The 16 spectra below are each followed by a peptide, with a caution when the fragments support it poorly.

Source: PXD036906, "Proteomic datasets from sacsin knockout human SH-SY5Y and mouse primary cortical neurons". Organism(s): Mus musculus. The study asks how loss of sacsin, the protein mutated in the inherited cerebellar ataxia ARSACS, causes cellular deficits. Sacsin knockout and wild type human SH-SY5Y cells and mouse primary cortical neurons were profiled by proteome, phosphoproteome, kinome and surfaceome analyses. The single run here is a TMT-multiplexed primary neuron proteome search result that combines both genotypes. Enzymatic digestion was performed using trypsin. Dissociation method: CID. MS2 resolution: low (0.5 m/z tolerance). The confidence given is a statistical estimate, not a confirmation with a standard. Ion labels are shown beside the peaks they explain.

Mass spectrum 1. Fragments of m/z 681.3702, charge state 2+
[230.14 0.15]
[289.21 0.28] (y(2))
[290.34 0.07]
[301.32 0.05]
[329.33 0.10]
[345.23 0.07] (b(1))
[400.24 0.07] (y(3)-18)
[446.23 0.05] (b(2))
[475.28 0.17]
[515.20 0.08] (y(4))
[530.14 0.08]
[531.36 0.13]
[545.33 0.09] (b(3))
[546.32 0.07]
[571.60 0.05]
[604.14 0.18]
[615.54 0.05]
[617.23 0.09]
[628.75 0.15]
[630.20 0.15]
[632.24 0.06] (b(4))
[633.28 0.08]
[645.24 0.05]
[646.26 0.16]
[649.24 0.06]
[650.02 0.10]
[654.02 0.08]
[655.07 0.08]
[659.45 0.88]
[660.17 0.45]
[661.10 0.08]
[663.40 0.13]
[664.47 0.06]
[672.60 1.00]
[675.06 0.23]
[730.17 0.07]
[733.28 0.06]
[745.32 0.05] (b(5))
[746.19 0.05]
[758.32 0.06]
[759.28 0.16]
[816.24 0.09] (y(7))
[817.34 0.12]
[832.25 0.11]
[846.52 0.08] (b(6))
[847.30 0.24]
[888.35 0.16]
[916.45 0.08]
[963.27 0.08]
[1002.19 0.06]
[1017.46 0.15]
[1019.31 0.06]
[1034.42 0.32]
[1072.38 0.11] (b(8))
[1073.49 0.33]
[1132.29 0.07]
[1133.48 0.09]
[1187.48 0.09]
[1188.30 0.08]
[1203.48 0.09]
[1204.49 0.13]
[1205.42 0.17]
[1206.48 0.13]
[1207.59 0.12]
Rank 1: (tmt)-DTVSITPENR isolated at M+1 50% / (tmt)-DTVSITPEN(deam)R 15%
Deamidation and a 13C precursor both add about 1 Da.

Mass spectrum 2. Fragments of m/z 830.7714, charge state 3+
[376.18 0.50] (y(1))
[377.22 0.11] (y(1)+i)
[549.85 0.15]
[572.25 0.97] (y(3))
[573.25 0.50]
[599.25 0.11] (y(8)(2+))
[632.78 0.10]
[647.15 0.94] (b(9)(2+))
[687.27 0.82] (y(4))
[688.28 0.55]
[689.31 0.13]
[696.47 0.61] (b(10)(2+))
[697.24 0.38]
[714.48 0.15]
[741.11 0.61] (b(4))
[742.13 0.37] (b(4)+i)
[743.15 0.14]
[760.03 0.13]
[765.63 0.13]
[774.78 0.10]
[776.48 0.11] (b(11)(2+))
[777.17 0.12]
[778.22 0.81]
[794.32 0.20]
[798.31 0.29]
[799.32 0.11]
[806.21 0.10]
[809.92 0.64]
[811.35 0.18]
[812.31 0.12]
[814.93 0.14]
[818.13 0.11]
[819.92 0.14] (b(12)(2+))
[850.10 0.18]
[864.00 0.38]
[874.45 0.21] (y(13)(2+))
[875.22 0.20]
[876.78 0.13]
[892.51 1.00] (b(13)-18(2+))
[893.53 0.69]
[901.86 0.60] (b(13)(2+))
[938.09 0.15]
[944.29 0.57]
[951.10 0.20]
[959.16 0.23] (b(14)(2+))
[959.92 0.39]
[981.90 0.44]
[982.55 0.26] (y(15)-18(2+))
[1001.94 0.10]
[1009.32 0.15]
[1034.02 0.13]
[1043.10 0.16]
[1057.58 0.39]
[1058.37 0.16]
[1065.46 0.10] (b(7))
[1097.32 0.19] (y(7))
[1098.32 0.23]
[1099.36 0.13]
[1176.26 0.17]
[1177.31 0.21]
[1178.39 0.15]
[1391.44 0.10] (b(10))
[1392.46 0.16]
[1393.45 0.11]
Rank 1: (tmt)-NYSFPLNNLVC(cam)SYDPVK(tmt) isolated at M+2 98%
Calculated mass: 2487.2874 Da
Share of listed intensity explained: 42%
Taxon: Mus musculus

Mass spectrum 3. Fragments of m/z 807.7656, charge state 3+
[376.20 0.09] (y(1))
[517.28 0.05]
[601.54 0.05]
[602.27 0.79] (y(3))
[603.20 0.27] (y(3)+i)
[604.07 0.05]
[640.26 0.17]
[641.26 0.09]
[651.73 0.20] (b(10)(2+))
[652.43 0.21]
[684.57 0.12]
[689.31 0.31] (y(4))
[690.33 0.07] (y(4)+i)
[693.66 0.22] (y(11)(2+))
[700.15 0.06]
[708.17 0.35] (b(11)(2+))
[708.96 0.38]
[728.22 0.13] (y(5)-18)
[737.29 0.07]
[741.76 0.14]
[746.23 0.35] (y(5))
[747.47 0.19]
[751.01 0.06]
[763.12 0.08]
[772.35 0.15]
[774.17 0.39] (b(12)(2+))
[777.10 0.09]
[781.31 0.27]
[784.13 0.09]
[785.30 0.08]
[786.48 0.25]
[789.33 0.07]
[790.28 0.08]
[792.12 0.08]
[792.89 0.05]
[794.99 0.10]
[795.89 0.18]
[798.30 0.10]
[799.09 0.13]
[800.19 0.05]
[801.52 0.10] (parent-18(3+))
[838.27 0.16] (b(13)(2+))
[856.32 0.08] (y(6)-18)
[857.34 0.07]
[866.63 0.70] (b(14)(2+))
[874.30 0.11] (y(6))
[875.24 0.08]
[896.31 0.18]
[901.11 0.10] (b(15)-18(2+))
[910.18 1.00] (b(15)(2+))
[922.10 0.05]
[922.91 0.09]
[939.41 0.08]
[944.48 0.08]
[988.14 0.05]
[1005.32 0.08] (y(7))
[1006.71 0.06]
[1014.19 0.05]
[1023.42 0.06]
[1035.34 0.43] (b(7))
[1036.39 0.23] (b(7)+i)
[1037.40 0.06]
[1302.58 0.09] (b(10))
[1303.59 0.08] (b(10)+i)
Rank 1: (tmt)-EEASFELPGLLMQGSPEK(tmt) isolated at M+1 99%
Calculated mass: 2419.2711 Da
Share of listed intensity explained: 59%
Taxon: Mus musculus

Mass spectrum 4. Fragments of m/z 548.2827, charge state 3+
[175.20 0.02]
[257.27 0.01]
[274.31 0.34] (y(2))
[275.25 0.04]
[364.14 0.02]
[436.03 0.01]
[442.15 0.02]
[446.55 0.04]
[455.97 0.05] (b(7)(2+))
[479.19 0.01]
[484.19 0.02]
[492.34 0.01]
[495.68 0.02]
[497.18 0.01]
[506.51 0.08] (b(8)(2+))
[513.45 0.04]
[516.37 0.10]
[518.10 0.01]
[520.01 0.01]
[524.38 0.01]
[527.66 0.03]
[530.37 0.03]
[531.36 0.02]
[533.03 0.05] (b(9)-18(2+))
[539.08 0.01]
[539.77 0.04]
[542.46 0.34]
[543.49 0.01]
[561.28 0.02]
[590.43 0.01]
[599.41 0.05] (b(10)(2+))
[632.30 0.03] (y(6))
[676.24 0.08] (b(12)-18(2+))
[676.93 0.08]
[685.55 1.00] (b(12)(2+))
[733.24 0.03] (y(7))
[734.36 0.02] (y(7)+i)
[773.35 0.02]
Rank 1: (tmt)-QSGLASHTAN(deam)GDVR 95%
Calculated mass: 1641.8274 Da
Share of listed intensity explained: 63%
Taxon: Mus musculus

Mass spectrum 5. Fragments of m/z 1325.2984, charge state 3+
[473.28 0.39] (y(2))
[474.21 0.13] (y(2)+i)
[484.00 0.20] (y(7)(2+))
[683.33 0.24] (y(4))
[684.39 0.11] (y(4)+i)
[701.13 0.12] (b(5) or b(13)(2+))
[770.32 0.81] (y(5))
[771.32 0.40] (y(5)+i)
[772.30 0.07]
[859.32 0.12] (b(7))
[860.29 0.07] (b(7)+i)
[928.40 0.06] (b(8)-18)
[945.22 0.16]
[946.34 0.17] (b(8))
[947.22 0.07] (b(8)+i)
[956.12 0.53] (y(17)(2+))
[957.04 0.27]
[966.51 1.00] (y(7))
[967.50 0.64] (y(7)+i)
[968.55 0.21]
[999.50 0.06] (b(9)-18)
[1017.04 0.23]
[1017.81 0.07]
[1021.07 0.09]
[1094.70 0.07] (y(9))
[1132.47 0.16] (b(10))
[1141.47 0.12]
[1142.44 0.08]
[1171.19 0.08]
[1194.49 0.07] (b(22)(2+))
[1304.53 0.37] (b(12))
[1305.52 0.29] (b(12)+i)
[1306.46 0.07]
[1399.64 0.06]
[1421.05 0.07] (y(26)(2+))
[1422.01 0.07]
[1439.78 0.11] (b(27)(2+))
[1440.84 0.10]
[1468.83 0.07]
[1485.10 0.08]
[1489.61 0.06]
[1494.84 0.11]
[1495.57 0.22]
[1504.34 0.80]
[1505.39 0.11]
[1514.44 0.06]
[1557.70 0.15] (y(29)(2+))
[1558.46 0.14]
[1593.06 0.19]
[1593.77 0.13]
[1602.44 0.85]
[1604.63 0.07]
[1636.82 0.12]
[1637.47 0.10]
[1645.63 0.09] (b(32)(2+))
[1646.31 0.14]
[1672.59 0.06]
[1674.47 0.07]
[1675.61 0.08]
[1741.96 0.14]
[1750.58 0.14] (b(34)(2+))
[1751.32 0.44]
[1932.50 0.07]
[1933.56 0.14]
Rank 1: (tmt)-AEEAASASADGDPSGEEEEPEVTSSDTGAPVSPLPK(tmt) isolated at M+2 90%
Calculated mass: 3970.8697 Da
Share of listed intensity explained: 53%
Taxon: Mus musculus

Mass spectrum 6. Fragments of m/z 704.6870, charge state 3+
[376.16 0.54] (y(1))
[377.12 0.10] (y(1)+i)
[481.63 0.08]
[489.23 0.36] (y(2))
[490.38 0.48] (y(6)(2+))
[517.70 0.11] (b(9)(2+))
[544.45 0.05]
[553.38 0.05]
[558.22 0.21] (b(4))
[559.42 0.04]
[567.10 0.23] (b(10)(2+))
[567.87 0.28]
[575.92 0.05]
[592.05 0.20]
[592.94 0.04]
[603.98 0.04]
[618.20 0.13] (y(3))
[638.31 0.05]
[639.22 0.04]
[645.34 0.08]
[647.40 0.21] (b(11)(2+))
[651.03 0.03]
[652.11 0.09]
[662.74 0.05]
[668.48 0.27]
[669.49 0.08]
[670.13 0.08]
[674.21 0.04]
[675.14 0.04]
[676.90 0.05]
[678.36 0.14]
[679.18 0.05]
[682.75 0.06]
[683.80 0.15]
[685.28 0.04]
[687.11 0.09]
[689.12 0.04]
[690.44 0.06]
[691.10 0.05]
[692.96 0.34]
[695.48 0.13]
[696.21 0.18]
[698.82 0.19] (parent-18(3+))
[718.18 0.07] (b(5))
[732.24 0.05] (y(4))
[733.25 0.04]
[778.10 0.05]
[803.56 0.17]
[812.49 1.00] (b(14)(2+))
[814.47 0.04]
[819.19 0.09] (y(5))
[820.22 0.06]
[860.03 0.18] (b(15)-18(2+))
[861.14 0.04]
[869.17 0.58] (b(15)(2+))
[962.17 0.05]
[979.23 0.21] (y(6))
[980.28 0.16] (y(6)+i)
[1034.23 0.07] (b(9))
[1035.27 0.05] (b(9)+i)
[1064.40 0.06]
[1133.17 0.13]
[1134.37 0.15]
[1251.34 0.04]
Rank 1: (tmt)-AGTVC(cam)SGN(deam)GVC(cam)SNELK(tmt) 95%
Calculated mass: 2111.0393 Da
Share of listed intensity explained: 56%
Taxon: Mus musculus

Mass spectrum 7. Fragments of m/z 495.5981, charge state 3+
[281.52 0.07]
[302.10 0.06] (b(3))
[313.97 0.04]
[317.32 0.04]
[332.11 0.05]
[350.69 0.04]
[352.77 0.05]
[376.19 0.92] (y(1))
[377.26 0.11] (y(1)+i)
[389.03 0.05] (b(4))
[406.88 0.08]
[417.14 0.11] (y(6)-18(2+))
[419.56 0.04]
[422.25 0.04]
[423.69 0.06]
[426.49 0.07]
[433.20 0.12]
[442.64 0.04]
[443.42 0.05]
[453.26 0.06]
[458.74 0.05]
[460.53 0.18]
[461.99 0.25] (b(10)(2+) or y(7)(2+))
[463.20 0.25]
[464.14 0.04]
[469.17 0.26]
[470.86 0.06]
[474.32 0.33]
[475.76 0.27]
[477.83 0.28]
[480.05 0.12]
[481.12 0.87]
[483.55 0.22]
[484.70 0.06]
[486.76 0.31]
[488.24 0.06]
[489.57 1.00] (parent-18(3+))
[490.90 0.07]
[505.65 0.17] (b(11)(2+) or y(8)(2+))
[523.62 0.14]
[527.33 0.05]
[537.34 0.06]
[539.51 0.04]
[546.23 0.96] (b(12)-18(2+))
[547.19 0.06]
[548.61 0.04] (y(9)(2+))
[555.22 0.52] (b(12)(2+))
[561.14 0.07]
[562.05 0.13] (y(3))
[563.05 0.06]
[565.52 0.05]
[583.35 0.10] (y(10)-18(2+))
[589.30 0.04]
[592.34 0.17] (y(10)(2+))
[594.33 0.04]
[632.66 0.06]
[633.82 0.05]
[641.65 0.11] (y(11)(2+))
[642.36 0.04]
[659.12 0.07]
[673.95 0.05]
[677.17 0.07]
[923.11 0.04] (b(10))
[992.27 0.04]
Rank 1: SDVSSSAFAASVK(tmt) 99%
Calculated mass: 1483.7721 Da
Share of listed intensity explained: 47%
Taxon: Mus musculus

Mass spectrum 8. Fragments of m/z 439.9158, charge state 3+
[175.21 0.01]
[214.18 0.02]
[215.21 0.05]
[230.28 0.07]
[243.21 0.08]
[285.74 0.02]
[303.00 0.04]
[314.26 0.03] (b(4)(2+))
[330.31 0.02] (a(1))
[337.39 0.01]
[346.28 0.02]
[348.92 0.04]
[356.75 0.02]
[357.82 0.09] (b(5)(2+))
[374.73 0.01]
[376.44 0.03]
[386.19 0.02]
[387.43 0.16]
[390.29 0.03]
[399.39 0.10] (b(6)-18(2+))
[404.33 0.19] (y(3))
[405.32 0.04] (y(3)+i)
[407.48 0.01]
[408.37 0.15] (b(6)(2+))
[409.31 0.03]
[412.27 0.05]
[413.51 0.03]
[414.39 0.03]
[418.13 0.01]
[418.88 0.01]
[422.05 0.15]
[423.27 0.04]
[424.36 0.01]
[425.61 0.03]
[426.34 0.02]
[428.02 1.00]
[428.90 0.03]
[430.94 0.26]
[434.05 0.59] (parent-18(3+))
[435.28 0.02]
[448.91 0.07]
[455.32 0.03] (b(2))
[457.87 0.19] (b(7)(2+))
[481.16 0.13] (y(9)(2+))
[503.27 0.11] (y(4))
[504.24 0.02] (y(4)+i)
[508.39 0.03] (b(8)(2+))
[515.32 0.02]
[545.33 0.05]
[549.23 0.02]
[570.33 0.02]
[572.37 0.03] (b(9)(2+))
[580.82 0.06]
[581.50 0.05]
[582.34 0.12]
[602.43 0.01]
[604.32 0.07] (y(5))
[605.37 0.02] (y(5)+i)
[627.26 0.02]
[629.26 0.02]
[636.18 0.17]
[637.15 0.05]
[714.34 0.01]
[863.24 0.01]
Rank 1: K(tmt)PDGSTVTQR 95%
Calculated mass: 1316.7251 Da
Share of listed intensity explained: 37%
Taxon: Mus musculus

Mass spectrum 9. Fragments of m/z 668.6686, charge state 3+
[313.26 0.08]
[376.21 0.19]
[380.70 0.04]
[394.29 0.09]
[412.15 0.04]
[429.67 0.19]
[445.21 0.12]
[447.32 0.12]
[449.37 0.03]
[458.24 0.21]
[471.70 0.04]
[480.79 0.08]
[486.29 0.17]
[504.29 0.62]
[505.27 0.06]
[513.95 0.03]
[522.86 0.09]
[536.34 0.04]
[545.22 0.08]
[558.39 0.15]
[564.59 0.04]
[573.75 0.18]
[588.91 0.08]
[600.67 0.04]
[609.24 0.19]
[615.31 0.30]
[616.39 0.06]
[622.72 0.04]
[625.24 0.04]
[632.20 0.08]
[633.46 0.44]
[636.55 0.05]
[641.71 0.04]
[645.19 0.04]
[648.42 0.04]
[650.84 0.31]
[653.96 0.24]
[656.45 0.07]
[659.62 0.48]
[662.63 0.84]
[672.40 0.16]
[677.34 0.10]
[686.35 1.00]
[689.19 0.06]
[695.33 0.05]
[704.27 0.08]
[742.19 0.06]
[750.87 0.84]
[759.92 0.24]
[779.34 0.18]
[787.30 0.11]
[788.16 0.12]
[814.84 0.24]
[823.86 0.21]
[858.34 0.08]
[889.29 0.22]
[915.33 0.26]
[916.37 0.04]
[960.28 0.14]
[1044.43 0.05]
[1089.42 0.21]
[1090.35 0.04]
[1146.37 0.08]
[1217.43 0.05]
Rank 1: no confident match

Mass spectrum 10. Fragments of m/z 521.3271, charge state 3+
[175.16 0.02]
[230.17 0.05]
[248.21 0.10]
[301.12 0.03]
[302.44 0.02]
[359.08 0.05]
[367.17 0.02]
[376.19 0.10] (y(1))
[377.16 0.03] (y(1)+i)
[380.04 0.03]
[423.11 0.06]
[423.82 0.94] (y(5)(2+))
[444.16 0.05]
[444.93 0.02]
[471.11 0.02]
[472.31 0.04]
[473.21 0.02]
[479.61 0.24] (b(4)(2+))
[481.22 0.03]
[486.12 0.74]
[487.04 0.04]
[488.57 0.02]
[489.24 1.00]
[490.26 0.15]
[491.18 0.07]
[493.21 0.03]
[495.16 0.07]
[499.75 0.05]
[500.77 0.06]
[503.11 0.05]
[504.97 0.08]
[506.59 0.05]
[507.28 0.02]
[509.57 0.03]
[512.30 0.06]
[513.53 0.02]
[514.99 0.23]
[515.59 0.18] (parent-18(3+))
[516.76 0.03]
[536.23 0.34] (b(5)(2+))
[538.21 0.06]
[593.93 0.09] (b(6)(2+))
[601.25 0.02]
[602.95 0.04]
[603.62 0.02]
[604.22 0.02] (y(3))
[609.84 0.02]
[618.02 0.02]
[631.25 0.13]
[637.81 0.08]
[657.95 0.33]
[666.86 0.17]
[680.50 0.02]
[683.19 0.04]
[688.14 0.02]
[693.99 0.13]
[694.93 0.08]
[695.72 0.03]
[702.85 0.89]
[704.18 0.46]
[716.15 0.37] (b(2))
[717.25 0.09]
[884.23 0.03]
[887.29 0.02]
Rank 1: (tmt)-EK(tmt)ELLDK(tmt) 40% / (tmt)-EIEDK(tmt)LK(tmt) 10% / (tmt)-LM(ox)LLLEIN(deam)K(tmt) 5%

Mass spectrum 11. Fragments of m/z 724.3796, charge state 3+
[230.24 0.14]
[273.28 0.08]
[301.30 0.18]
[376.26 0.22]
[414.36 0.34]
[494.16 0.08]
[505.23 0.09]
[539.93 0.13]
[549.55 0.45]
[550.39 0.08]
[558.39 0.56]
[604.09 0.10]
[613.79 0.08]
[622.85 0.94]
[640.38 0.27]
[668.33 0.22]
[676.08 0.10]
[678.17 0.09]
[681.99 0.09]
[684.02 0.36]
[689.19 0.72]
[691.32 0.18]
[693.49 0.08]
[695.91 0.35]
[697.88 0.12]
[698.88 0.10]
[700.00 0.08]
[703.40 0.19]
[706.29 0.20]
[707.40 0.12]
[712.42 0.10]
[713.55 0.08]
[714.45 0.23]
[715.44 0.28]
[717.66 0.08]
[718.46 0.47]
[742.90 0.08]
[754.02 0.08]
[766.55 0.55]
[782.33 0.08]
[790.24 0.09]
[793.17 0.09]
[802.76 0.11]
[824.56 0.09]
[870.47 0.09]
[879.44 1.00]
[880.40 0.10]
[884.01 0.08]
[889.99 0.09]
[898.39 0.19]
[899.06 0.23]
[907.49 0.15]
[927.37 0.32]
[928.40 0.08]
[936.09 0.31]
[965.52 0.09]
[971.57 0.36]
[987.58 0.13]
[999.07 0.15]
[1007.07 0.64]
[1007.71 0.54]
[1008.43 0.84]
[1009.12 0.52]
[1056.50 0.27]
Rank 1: no reliable match

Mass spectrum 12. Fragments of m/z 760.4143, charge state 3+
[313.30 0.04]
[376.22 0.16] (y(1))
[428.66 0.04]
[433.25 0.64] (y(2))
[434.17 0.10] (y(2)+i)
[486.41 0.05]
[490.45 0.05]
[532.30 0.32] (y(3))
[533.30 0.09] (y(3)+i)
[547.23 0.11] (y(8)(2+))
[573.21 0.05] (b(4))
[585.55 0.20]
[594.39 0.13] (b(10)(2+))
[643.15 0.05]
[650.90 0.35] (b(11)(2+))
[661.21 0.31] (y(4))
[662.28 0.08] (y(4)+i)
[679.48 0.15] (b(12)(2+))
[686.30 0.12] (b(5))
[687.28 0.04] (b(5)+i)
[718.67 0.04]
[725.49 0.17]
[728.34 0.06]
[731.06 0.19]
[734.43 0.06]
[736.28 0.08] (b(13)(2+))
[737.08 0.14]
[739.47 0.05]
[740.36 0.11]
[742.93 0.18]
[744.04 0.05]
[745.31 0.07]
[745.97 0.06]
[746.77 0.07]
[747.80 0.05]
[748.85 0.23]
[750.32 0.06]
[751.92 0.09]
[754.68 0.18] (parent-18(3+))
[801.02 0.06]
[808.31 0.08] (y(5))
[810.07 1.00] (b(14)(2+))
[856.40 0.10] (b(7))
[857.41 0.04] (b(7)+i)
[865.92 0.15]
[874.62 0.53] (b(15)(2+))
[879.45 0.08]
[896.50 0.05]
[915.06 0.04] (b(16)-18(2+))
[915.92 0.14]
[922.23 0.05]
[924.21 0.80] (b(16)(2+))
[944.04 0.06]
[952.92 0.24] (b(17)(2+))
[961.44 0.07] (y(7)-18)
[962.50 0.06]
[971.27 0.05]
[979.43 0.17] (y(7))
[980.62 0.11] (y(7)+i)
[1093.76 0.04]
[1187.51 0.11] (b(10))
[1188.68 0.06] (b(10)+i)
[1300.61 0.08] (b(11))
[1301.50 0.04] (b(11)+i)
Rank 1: (tmt)-GSQALGLDSEIGNFEVGK(tmt) 99%
Calculated mass: 2278.2211 Da
Share of listed intensity explained: 69%
Taxon: Mus musculus

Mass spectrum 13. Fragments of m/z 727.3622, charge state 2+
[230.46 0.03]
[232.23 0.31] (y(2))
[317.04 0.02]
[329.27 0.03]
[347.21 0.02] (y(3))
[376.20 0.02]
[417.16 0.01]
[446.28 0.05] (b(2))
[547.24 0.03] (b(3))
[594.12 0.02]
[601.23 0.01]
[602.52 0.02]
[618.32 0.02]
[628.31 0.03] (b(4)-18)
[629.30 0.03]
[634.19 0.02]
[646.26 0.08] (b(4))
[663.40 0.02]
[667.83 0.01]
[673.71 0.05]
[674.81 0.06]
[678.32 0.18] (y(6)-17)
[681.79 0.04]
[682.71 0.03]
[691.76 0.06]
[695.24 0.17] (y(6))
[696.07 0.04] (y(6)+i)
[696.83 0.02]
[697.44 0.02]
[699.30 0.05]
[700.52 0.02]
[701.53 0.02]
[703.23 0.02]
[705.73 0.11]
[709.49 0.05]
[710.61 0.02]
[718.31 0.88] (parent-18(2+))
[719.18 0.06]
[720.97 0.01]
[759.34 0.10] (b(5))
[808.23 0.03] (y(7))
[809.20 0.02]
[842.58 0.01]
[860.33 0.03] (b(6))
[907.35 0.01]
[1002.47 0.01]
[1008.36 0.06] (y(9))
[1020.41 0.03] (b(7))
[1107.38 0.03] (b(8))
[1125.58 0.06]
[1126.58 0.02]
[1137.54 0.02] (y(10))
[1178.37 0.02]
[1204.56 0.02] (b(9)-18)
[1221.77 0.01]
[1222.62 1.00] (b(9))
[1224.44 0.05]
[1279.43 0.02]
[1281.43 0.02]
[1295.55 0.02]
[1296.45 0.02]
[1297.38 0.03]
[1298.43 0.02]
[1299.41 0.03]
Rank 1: (tmt)-SETVLTC(cam)SN(deam)GR 99%
Calculated mass: 1452.7081 Da
Share of listed intensity explained: 71%
Taxon: Mus musculus

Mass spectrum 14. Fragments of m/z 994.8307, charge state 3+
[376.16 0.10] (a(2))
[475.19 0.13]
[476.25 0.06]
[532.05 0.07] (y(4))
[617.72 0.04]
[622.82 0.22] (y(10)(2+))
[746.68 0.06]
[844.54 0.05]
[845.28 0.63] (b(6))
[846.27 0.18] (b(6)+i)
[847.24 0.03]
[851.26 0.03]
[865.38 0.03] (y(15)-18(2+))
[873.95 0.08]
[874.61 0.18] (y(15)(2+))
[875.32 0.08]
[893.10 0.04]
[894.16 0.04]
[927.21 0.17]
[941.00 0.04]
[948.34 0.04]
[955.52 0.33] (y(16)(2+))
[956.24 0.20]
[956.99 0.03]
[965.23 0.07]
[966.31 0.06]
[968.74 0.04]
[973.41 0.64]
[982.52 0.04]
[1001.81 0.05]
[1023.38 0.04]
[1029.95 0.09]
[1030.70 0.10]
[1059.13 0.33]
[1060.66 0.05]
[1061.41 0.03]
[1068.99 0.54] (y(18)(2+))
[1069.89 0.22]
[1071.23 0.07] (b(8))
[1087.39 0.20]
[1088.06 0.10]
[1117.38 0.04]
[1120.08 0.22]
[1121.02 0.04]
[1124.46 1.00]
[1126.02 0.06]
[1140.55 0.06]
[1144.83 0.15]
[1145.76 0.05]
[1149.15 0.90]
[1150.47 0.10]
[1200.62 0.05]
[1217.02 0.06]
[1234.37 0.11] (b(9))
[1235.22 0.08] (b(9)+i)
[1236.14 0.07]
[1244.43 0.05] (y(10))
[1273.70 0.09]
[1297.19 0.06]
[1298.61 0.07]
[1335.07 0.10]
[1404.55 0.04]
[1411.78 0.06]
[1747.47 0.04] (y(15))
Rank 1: (tmt)-SSLQSIPEYPFGSDPC(cam)IQTLDEIR isolated at M+1 65%

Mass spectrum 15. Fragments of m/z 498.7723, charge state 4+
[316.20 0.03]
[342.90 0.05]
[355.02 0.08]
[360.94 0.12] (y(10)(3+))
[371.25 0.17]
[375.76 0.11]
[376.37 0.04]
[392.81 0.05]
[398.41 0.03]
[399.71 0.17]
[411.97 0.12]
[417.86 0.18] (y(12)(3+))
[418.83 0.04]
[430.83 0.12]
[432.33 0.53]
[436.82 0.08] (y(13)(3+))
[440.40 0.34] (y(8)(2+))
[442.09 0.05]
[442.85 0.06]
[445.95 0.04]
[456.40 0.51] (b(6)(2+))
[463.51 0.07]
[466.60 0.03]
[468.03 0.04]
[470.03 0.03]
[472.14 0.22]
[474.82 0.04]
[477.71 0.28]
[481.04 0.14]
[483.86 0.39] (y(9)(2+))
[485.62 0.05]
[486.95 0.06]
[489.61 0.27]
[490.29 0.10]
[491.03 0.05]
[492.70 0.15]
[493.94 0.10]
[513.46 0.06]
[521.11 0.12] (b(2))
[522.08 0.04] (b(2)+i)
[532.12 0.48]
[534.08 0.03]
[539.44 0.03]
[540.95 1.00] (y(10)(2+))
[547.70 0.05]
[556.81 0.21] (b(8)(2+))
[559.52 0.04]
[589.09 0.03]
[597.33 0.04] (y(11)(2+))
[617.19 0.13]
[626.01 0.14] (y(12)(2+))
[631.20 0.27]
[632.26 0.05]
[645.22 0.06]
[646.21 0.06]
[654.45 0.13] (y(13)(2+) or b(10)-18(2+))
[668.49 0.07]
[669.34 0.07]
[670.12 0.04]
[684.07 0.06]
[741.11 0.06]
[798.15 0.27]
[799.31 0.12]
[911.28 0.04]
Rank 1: (tmt)-YQYGGLNSGRPVTPPR isolated at M+1 99%
Calculated mass: 1990.0587 Da
Share of listed intensity explained: 38%
Taxon: Mus musculus

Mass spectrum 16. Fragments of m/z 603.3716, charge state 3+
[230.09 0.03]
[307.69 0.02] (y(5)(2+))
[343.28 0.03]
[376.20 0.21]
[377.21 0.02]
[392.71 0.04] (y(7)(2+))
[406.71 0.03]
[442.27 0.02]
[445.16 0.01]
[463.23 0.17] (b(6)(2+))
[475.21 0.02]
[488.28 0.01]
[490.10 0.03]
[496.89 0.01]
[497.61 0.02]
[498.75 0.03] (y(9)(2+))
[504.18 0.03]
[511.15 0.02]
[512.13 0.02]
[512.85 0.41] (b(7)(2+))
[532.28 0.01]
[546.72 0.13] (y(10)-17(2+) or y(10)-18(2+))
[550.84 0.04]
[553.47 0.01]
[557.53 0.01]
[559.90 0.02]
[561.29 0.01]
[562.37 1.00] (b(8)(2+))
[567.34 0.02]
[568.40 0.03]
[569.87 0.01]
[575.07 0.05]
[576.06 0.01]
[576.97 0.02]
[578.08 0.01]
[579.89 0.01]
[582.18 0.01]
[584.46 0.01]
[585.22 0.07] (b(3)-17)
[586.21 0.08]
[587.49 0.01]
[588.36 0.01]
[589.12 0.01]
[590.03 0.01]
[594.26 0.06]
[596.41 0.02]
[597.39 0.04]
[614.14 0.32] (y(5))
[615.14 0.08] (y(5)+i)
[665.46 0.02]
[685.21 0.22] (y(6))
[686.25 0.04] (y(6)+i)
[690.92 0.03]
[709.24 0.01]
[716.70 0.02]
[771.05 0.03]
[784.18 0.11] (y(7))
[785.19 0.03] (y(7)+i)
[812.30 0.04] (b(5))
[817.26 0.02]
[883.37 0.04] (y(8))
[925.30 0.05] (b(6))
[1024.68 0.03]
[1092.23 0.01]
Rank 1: (tmt)-PFQPLLVVAPTQLR 85%
Calculated mass: 1807.0923 Da
Share of listed intensity explained: 69%
Taxon: Mus musculus